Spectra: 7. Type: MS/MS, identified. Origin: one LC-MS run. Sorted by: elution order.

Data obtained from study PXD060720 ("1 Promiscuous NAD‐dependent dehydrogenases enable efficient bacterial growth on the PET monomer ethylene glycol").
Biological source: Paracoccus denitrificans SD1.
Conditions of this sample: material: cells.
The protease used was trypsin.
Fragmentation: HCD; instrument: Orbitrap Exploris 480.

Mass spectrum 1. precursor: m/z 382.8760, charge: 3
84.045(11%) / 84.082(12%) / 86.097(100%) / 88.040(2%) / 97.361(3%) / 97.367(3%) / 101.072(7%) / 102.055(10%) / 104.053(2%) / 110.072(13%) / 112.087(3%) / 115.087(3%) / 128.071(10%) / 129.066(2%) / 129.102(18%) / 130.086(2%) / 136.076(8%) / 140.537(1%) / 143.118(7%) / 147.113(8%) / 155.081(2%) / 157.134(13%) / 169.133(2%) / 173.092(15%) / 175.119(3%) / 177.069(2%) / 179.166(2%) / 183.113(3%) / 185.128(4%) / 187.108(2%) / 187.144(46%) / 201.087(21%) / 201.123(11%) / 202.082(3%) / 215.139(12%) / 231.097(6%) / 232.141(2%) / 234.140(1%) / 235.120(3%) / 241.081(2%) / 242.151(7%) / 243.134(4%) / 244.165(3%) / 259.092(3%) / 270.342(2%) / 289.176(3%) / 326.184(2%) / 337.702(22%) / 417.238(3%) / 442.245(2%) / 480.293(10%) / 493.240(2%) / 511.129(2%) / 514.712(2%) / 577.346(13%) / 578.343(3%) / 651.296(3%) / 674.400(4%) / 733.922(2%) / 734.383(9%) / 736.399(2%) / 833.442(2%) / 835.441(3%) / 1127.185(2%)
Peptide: TLEEPPPHVK
Certainty: 99%
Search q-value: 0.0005; Source protein: DNA polymerase III subunit gamma/tau (dnaX, A1B872); Species: Paracoccus denitrificans
Annotation:
84.045(11%) <Imm-E-H2O> / 84.082(12%) <Imm-K-NH3> / 86.097(100%) <Imm-L/I> / 88.040(2%) <unassigned> / 97.361(3%) <unassigned> / 97.367(3%) <unassigned> / 101.072(7%) <unassigned> / 102.055(10%) <Imm-E> / 104.053(2%) <unassigned> / 110.072(13%) <Imm-H> / 112.087(3%) <unassigned> / 115.087(3%) <unassigned> / 128.071(10%) <unassigned> / 129.066(2%) <unassigned> / 129.102(18%) <y1-H2O> / 130.086(2%) <y1-NH3> / 136.076(8%) <unassigned> / 140.537(1%) <unassigned> / 143.118(7%) <unassigned> / 147.113(8%) <y1> / 155.081(2%) <unassigned> / 157.134(13%) <unassigned> / 169.133(2%) <unassigned> / 173.092(15%) <unassigned> / 175.119(3%) <unassigned> / 177.069(2%) <unassigned> / 179.166(2%) <unassigned> / 183.113(3%) <unassigned> / 185.128(4%) <unassigned> / 187.108(2%) <unassigned> / 187.144(46%) <a2> / 201.087(21%) <unassigned> / 201.123(11%) <unassigned> / 202.082(3%) <unassigned> / 215.139(12%) <b2> / 231.097(6%) <EE-CO internal> / 232.141(2%) <unassigned> / 234.140(1%) <unassigned> / 235.120(3%) <PH internal> / 241.081(2%) <EE-H2O internal> / 242.151(7%) <unassigned> / 243.134(4%) <LE internal> / 244.165(3%) <unassigned> / 259.092(3%) <EE internal> / 270.342(2%) <unassigned> / 289.176(3%) <y5^2> / 326.184(2%) <unassigned> / 337.702(22%) <y6^2> / 417.238(3%) <unassigned> / 442.245(2%) <unassigned> / 480.293(10%) <y4> / 493.240(2%) <unassigned> / 511.129(2%) <unassigned> / 514.712(2%) <unassigned> / 577.346(13%) <y5> / 578.343(3%) <unassigned> / 651.296(3%) <unassigned> / 674.400(4%) <y6> / 733.922(2%) <unassigned> / 734.383(9%) <unassigned> / 736.399(2%) <unassigned> / 833.442(2%) <unassigned> / 835.441(3%) <unassigned> / 1127.185(2%) <unassigned>

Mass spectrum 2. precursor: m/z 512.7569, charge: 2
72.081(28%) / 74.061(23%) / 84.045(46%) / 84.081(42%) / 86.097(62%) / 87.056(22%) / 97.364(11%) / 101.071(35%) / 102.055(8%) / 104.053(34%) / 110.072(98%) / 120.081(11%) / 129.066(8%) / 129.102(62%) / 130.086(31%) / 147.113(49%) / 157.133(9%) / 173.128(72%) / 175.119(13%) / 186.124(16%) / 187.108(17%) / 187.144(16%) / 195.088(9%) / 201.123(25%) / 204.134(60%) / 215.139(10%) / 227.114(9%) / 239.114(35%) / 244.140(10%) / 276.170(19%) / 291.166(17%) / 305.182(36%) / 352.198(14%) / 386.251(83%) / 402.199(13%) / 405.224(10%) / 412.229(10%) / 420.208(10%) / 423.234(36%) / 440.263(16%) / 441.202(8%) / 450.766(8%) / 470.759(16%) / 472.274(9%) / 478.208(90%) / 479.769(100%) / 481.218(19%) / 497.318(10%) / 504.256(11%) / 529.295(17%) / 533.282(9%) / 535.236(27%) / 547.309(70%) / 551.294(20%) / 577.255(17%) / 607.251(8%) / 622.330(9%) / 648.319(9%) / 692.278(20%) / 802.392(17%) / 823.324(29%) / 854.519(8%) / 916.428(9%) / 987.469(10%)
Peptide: TEHQPDIGK
Certainty: 90%
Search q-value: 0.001; Source protein: MarR family transcriptional regulator (DI616_01390, A0A533IDY5); Species: Paracoccus denitrificans
Annotation:
72.081(28%) <unassigned> / 74.061(23%) <a1> / 84.045(46%) <Imm-E-H2O> / 84.081(42%) <Imm-K-NH3> / 86.097(62%) <Imm-L/I> / 87.056(22%) <unassigned> / 97.364(11%) <unassigned> / 101.071(35%) <Imm-Q> / 102.055(8%) <Imm-E> / 104.053(34%) <unassigned> / 110.072(98%) <Imm-H> / 120.081(11%) <unassigned> / 129.066(8%) <unassigned> / 129.102(62%) <y1-H2O> / 130.086(31%) <y1-NH3> / 147.113(49%) <y1> / 157.133(9%) <unassigned> / 173.128(72%) <unassigned> / 175.119(13%) <unassigned> / 186.124(16%) <y2-H2O> / 187.108(17%) <y2-NH3> / 187.144(16%) <unassigned> / 195.088(9%) <unassigned> / 201.123(25%) <unassigned> / 204.134(60%) <y2> / 215.139(10%) <unassigned> / 227.114(9%) <unassigned> / 239.114(35%) <unassigned> / 244.140(10%) <unassigned> / 276.170(19%) <unassigned> / 291.166(17%) <unassigned> / 305.182(36%) <unassigned> / 352.198(14%) <unassigned> / 386.251(83%) <unassigned> / 402.199(13%) <unassigned> / 405.224(10%) <unassigned> / 412.229(10%) <unassigned> / 420.208(10%) <unassigned> / 423.234(36%) <unassigned> / 440.263(16%) <unassigned> / 441.202(8%) <unassigned> / 450.766(8%) <unassigned> / 470.759(16%) <unassigned> / 472.274(9%) <unassigned> / 478.208(90%) <b4-H2O> / 479.769(100%) <unassigned> / 481.218(19%) <unassigned> / 497.318(10%) <unassigned> / 504.256(11%) <unassigned> / 529.295(17%) <y5> / 533.282(9%) <unassigned> / 535.236(27%) <unassigned> / 547.309(70%) <unassigned> / 551.294(20%) <unassigned> / 577.255(17%) <unassigned> / 607.251(8%) <unassigned> / 622.330(9%) <unassigned> / 648.319(9%) <unassigned> / 692.278(20%) <unassigned> / 802.392(17%) <unassigned> / 823.324(29%) <unassigned> / 854.519(8%) <unassigned> / 916.428(9%) <unassigned> / 987.469(10%) <unassigned>

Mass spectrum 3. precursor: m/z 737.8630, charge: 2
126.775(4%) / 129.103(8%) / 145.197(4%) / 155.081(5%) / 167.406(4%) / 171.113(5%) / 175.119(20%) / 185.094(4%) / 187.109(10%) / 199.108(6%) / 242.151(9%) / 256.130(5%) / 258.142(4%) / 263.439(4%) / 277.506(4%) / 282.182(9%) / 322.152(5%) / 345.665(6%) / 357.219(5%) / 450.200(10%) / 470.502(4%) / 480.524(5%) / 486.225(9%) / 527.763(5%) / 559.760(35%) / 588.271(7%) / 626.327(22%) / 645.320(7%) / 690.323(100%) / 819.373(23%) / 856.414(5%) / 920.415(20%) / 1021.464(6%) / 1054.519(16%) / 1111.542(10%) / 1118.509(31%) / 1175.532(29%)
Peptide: VSIGPTTEPGDVM[+15.9949]R
Certainty: 99%
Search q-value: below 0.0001; Source protein: Cysteine desulfurase (Pden_3963, A1B935); Species: Paracoccus denitrificans
Annotation:
126.775(4%) <unassigned> / 129.103(8%) <unassigned> / 145.197(4%) <unassigned> / 155.081(5%) <GP internal> / 167.406(4%) <unassigned> / 171.113(5%) <IG internal> / 175.119(20%) <y1> / 185.094(4%) <unassigned> / 187.109(10%) <b2> / 199.108(6%) <PT internal> / 242.151(9%) <unassigned> / 256.130(5%) <GPT internal> / 258.142(4%) <unassigned> / 263.439(4%) <unassigned> / 277.506(4%) <unassigned> / 282.182(9%) <b3-H2O> / 322.152(5%) <y2> / 345.665(6%) <unassigned> / 357.219(5%) <b4> / 450.200(10%) <unassigned> / 470.502(4%) <unassigned> / 480.524(5%) <unassigned> / 486.225(9%) <unassigned> / 527.763(5%) <y10-CH4SO^2> / 559.760(35%) <y10^2> / 588.271(7%) <y11^2> / 626.327(22%) <y6-CH4SO> / 645.320(7%) <unassigned> / 690.323(100%) <y6> / 819.373(23%) <y7> / 856.414(5%) <y8-CH4SO> / 920.415(20%) <y8> / 1021.464(6%) <y9> / 1054.519(16%) <b11> / 1111.542(10%) <y11-CH4SO> / 1118.509(31%) <y10> / 1175.532(29%) <y11>

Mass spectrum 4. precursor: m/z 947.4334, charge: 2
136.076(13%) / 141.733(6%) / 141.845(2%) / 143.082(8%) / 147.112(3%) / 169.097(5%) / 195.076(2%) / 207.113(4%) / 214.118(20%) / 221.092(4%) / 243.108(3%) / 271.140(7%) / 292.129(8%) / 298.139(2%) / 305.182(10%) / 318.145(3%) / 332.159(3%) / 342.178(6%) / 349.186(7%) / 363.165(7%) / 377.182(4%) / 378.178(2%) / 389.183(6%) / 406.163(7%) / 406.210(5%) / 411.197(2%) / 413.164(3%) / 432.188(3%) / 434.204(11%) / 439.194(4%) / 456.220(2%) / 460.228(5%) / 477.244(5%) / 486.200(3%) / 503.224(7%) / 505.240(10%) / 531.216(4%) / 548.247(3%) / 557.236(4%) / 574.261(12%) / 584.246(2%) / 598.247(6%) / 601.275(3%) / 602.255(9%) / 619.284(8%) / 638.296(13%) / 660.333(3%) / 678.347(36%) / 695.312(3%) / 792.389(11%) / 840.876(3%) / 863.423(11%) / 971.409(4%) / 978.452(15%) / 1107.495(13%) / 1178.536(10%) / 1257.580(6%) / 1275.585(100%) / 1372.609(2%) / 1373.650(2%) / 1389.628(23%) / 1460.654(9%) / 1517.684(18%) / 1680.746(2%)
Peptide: AAAYGANPAEDANPFEGTK
Certainty: 99%
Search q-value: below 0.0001; Source protein: ParB-like partition protein (Pden_5036, A1BC52); Species: Paracoccus denitrificans
Annotation:
136.076(13%) <Imm-Y> / 141.733(6%) <unassigned> / 141.845(2%) <unassigned> / 143.082(8%) <b2> / 147.112(3%) <y1> / 169.097(5%) <PA internal> / 195.076(2%) <unassigned> / 207.113(4%) <unassigned> / 214.118(20%) <b3> / 221.092(4%) <YG internal> / 243.108(3%) <GAN internal> / 271.140(7%) <unassigned> / 292.129(8%) <AYG internal> / 298.139(2%) <PAE internal> / 305.182(10%) <y3> / 318.145(3%) <unassigned> / 332.159(3%) <unassigned> / 342.178(6%) <unassigned> / 349.186(7%) <a4> / 363.165(7%) <AAYG internal> / 377.182(4%) <b4> / 378.178(2%) <unassigned> / 389.183(6%) <unassigned> / 406.163(7%) <unassigned> / 406.210(5%) <a5> / 411.197(2%) <unassigned> / 413.164(3%) <PAED internal> / 432.188(3%) <unassigned> / 434.204(11%) <b5> / 439.194(4%) <unassigned> / 456.220(2%) <unassigned> / 460.228(5%) <unassigned> / 477.244(5%) <a6> / 486.200(3%) <unassigned> / 503.224(7%) <unassigned> / 505.240(10%) <b6> / 531.216(4%) <unassigned> / 548.247(3%) <unassigned> / 557.236(4%) <unassigned> / 574.261(12%) <unassigned> / 584.246(2%) <unassigned> / 598.247(6%) <PAEDAN internal> / 601.275(3%) <b7-H2O> / 602.255(9%) <b7-NH3> / 619.284(8%) <b7> / 638.296(13%) <y12^2> / 660.333(3%) <y6-H2O> / 678.347(36%) <y6> / 695.312(3%) <y13^2> / 792.389(11%) <y7> / 840.876(3%) <y16^2> / 863.423(11%) <y8> / 971.409(4%) <unassigned> / 978.452(15%) <y9> / 1107.495(13%) <y10> / 1178.536(10%) <y11> / 1257.580(6%) <y12-H2O> / 1275.585(100%) <y12> / 1372.609(2%) <y13-NH3> / 1373.650(2%) <unassigned> / 1389.628(23%) <y13> / 1460.654(9%) <b15> / 1517.684(18%) <y15> / 1680.746(2%) <y16>

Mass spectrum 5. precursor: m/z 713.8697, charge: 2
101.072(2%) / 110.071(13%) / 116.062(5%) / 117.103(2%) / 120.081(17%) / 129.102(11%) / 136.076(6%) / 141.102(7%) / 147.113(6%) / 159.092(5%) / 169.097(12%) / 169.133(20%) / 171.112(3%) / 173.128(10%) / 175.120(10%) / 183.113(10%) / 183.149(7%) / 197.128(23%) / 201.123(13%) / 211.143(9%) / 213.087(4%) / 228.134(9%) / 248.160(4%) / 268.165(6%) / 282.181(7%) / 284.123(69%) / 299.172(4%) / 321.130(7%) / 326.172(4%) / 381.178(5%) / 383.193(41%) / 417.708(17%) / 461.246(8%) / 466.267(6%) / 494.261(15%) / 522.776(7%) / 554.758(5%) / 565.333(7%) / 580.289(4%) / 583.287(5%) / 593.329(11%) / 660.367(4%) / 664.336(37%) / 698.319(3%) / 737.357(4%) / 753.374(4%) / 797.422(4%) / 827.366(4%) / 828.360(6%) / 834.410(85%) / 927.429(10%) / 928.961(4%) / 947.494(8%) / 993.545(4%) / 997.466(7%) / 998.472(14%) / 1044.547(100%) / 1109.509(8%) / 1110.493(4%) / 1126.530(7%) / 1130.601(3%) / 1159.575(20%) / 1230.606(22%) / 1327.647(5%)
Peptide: VPADPLPFEASQR
Certainty: 99%
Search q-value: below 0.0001; Source protein: Translation initiation factor 2 (Pden_1931, A1B3D0); Species: Paracoccus denitrificans
Annotation:
101.072(2%) <Imm-Q> / 110.071(13%) <unassigned> / 116.062(5%) <unassigned> / 117.103(2%) <unassigned> / 120.081(17%) <Imm-F> / 129.102(11%) <unassigned> / 136.076(6%) <unassigned> / 141.102(7%) <PA-CO internal> / 147.113(6%) <unassigned> / 159.092(5%) <unassigned> / 169.097(12%) <PA internal> / 169.133(20%) <a2> / 171.112(3%) <unassigned> / 173.128(10%) <unassigned> / 175.120(10%) <y1> / 183.113(10%) <unassigned> / 183.149(7%) <PL-CO internal> / 197.128(23%) <b2> / 201.123(13%) <unassigned> / 211.143(9%) <PL internal> / 213.087(4%) <DP internal> / 228.134(9%) <unassigned> / 248.160(4%) <unassigned> / 268.165(6%) <b3> / 282.181(7%) <unassigned> / 284.123(69%) <PAD internal> / 299.172(4%) <unassigned> / 321.130(7%) <unassigned> / 326.172(4%) <DPL internal> / 381.178(5%) <PADP internal> / 383.193(41%) <b4> / 417.708(17%) <y7^2> / 461.246(8%) <y4> / 466.267(6%) <unassigned> / 494.261(15%) <PADPL internal> / 522.776(7%) <y9^2> / 554.758(5%) <unassigned> / 565.333(7%) <a6> / 580.289(4%) <y10^2> / 583.287(5%) <unassigned> / 593.329(11%) <b6> / 660.367(4%) <unassigned> / 664.336(37%) <y12^2> / 698.319(3%) <unassigned> / 737.357(4%) <y6> / 753.374(4%) <unassigned> / 797.422(4%) <unassigned> / 827.366(4%) <unassigned> / 828.360(6%) <unassigned> / 834.410(85%) <y7> / 927.429(10%) <unassigned> / 928.961(4%) <unassigned> / 947.494(8%) <y8> / 993.545(4%) <unassigned> / 997.466(7%) <unassigned> / 998.472(14%) <unassigned> / 1044.547(100%) <y9> / 1109.509(8%) <unassigned> / 1110.493(4%) <unassigned> / 1126.530(7%) <unassigned> / 1130.601(3%) <unassigned> / 1159.575(20%) <y10> / 1230.606(22%) <y11> / 1327.647(5%) <unassigned>

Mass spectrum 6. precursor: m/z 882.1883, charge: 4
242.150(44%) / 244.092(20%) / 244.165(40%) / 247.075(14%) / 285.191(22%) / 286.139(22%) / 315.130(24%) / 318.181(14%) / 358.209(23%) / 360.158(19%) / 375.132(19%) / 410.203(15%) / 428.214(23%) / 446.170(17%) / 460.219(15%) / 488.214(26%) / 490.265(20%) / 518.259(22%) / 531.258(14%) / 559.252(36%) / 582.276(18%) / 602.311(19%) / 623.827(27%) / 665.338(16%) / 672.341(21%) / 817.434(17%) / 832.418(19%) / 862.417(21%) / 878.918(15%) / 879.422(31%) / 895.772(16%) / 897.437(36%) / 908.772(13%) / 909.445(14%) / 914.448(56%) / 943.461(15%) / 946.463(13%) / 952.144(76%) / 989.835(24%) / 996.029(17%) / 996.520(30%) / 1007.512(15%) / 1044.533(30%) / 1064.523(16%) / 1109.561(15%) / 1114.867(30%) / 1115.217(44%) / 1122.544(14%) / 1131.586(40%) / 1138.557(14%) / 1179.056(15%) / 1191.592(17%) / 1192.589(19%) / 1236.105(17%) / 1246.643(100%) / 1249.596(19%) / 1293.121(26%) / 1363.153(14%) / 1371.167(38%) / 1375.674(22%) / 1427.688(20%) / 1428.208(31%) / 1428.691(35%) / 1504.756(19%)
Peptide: LAGADMIIGVDLNDDKKPMAEHFGMTHFINPK
Certainty: 90%
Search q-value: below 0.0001
Annotation:
242.150(44%) <b3> / 244.092(20%) <GAD internal> / 244.165(40%) <y2> / 247.075(14%) <unassigned> / 285.191(22%) <unassigned> / 286.139(22%) <unassigned> / 315.130(24%) <AGAD internal> / 318.181(14%) <unassigned> / 358.209(23%) <y3> / 360.158(19%) <DMI internal> / 375.132(19%) <GADM internal> / 410.203(15%) <b5-H2O> / 428.214(23%) <b5> / 446.170(17%) <unassigned> / 460.219(15%) <unassigned> / 488.214(26%) <unassigned> / 490.265(20%) <unassigned> / 518.259(22%) <unassigned> / 531.258(14%) <a6> / 559.252(36%) <b6> / 582.276(18%) <unassigned> / 602.311(19%) <unassigned> / 623.827(27%) <unassigned> / 665.338(16%) <unassigned> / 672.341(21%) <b7> / 817.434(17%) <unassigned> / 832.418(19%) <unassigned> / 862.417(21%) <y22^3> / 878.918(15%) <y15^2> / 879.422(31%) <unassigned> / 895.772(16%) <unassigned> / 897.437(36%) <unassigned> / 908.772(13%) <unassigned> / 909.445(14%) <unassigned> / 914.448(56%) <y24^3> / 943.461(15%) <unassigned> / 946.463(13%) <unassigned> / 952.144(76%) <y25^3> / 989.835(24%) <y26^3> / 996.029(17%) <unassigned> / 996.520(30%) <unassigned> / 1007.512(15%) <unassigned> / 1044.533(30%) <y9> / 1064.523(16%) <y18^2> / 1109.561(15%) <unassigned> / 1114.867(30%) <unassigned> / 1115.217(44%) <unassigned> / 1122.544(14%) <unassigned> / 1131.586(40%) <unassigned> / 1138.557(14%) <unassigned> / 1179.056(15%) <y20^2> / 1191.592(17%) <y10> / 1192.589(19%) <y10 13C> / 1236.105(17%) <unassigned> / 1246.643(100%) <unassigned> / 1249.596(19%) <unassigned> / 1293.121(26%) <y22^2> / 1363.153(14%) <unassigned> / 1371.167(38%) <y24^2> / 1375.674(22%) <unassigned> / 1427.688(20%) <y25^2> / 1428.208(31%) <unassigned> / 1428.691(35%) <unassigned> / 1504.756(19%) <unassigned>
Apparently also in the isolation window: LFGAEPANFLDVGGGATK (2+, m/z 882.45): b3 318.18, y6 490.27, b5 518.26, y13 1246.64

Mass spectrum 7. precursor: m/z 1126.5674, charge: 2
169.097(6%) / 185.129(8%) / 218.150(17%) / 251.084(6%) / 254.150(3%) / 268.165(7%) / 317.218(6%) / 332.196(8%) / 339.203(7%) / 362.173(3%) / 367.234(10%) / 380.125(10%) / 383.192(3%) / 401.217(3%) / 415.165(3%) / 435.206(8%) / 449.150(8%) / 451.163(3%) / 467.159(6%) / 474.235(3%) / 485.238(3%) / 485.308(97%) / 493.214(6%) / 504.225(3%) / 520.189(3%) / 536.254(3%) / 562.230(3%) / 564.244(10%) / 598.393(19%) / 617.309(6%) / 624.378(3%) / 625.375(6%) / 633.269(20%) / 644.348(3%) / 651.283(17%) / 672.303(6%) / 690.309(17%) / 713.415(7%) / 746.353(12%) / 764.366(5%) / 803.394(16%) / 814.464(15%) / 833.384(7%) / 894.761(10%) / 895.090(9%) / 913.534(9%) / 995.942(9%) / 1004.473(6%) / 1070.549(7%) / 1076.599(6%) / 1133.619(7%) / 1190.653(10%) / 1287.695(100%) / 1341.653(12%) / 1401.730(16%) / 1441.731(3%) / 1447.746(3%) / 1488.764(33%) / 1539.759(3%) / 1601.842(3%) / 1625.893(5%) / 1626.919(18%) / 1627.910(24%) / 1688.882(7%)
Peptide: AIFCESISNPGGYVTDIPAVAK
Certainty: 90%
Source protein: O-acetylhomoserine sulfhydrolase (Pden_1933, A1B3D2); Species: Paracoccus denitrificans
Annotation:
169.097(6%) <PA internal> / 185.129(8%) <b2> / 218.150(17%) <y2> / 251.084(6%) <FC internal> / 254.150(3%) <unassigned> / 268.165(7%) <PAV internal> / 317.218(6%) <y3> / 332.196(8%) <b3> / 339.203(7%) <PAVA internal> / 362.173(3%) <unassigned> / 367.234(10%) <unassigned> / 380.125(10%) <FCE internal> / 383.192(3%) <unassigned> / 401.217(3%) <unassigned> / 415.165(3%) <unassigned> / 435.206(8%) <b4> / 449.150(8%) <unassigned> / 451.163(3%) <unassigned> / 467.159(6%) <FCES internal> / 474.235(3%) <PGGYV internal> / 485.238(3%) <unassigned> / 485.308(97%) <y5> / 493.214(6%) <IFCE internal> / 504.225(3%) <unassigned> / 520.189(3%) <unassigned> / 536.254(3%) <a5> / 562.230(3%) <unassigned> / 564.244(10%) <b5> / 598.393(19%) <y6> / 617.309(6%) <unassigned> / 624.378(3%) <unassigned> / 625.375(6%) <unassigned> / 633.269(20%) <b6-H2O> / 644.348(3%) <y13^2> / 651.283(17%) <b6> / 672.303(6%) <unassigned> / 690.309(17%) <unassigned> / 713.415(7%) <y7> / 746.353(12%) <b7-H2O> / 764.366(5%) <b7> / 803.394(16%) <unassigned> / 814.464(15%) <y8> / 833.384(7%) <b8-H2O> / 894.761(10%) <unassigned> / 895.090(9%) <unassigned> / 913.534(9%) <y9> / 995.942(9%) <unassigned> / 1004.473(6%) <unassigned> / 1070.549(7%) <unassigned> / 1076.599(6%) <y10> / 1133.619(7%) <y11> / 1190.653(10%) <y12> / 1287.695(100%) <y13> / 1341.653(12%) <unassigned> / 1401.730(16%) <y14> / 1441.731(3%) <unassigned> / 1447.746(3%) <unassigned> / 1488.764(33%) <y15> / 1539.759(3%) <unassigned> / 1601.842(3%) <y16> / 1625.893(5%) <unassigned> / 1626.919(18%) <unassigned> / 1627.910(24%) <unassigned> / 1688.882(7%) <y17>